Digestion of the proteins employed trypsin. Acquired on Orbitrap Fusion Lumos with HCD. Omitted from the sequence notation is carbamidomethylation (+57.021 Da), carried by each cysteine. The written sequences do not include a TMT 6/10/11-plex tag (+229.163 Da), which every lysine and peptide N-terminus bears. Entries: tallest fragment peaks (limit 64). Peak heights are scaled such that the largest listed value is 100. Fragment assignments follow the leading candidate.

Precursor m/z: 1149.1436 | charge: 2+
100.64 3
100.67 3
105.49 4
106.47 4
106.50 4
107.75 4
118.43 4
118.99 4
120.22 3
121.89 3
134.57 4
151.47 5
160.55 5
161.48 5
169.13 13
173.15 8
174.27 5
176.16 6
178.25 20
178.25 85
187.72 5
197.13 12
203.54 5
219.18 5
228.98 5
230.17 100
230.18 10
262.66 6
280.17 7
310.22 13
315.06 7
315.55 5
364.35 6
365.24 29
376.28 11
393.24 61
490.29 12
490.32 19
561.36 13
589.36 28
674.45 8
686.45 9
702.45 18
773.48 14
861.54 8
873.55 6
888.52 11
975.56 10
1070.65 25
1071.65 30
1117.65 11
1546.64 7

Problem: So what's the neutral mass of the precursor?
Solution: (m/z − 1.00728) × 2 = 2296.273 Da.

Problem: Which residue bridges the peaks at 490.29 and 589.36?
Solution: Gap of 99.07 observed, consistent with residue mass 99.07 for valine (V).

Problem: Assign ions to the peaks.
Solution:
- 376.28: y1 +K
- 490.32: y2 +N
- 393.24: b1 +Y
- 490.29: b2 +P
- 589.36: b3 +V
- 702.45: b4 +I
- 888.52: b5 +W
- 975.56: b6 +S
- 686.45: y4-CH4SO
- 773.48: y5-CH4SO
- 1070.65: y8-CH4SO
- 365.24: a1
- 561.36: a3
- 674.45: a4
- 310.22: PVI internal
- 230.17: whole tag
- 1071.65: y8-CH4SO 13C

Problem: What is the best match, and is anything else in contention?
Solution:
1. YPVIWSSTPTVSM[Oxidation]LNK - 99%

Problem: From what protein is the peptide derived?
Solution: Ig domain protein (Dhaf_4481, B8FWI4), residues 434 to 449.

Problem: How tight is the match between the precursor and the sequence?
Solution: theoretical_mz=1149.1344; error=+8.0 ppm.